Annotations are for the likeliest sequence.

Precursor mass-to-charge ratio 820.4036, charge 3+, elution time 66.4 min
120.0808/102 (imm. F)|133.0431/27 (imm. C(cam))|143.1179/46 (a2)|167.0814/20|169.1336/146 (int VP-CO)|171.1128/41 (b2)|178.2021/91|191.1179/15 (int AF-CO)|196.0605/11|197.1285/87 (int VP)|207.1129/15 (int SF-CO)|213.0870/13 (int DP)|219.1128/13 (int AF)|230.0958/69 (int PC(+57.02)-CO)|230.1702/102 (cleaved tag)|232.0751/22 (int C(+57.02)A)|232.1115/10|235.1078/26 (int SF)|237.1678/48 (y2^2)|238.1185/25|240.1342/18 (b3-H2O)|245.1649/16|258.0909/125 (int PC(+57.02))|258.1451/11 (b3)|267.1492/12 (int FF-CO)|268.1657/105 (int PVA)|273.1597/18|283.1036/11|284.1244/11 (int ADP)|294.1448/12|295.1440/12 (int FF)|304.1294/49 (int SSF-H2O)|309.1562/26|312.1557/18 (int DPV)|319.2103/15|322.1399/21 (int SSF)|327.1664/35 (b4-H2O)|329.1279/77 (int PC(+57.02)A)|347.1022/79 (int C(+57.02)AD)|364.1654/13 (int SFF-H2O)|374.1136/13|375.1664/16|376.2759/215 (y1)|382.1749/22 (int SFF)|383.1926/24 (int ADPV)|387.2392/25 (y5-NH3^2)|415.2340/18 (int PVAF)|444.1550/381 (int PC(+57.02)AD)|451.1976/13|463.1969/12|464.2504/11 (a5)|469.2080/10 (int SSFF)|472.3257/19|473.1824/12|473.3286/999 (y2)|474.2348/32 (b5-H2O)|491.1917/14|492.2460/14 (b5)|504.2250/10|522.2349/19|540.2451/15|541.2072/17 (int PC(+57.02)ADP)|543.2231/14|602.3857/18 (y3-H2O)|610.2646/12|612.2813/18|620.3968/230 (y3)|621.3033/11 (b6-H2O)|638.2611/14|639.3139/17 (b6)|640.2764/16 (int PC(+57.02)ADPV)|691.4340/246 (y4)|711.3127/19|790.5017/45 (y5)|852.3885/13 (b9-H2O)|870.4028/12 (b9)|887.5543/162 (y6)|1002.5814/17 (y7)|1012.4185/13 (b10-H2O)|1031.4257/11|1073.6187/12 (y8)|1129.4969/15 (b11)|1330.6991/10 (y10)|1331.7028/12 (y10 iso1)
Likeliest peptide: AVSSFFSGSC(+57.02)VPC(+57.02)ADPVAFPK(+229.16)
Assignment confidence: 0.99
PTMs: carbamidomethylation on C10, carbamidomethylation on C13 and a TMT 6/10/11-plex tag on K21 | Formula: C108[13C]4H168N25[15N]O32S2 | Calculated mass: 2458.1864 Da | Precursor mass error: +1.0 ppm | Bonds covered: 14 of 20 | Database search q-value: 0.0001 | Neutral mass: 2458.189 Da | Order not fixed by the main ion series: A1-V2, S4-F5, S7-S9, C10-V11, P12-C13

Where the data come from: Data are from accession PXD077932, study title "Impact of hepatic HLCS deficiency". The sample under study is from Mus musculus. Sample details: run type: fraction series; material: liver; genotype: Hlcs floxed; time: 24 h fasted; tmt mix: eGFP-injected control and iCre-injected Hlcs liver knockout; fraction: 5. Proteins were digested with trypsin. Spectra were acquired by HCD fragmentation; the instrument was Orbitrap Fusion Lumos.